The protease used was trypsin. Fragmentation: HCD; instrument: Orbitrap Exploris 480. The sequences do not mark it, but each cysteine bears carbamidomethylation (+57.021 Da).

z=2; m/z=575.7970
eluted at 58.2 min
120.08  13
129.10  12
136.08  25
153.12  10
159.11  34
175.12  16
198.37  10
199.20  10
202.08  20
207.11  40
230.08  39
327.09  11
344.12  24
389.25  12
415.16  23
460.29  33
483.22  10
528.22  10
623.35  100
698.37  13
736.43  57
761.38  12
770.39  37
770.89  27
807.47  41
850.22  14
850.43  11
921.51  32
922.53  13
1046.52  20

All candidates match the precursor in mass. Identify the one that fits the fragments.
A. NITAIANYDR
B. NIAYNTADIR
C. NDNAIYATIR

Selected: C, NDNAIYATIR.

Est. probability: 0.99
Peak identities: y1 +R 175.12, y3 +TI 389.25, y4 +A 460.29, y5 +Y 623.35, y6 +I 736.43, y7 +A 807.47, y8 +N 921.51, b2 +ND 230.08, b3 +N 344.12, b4 +A 415.16, b3-NH3 327.09, a2 202.08, imm(Y) 136.08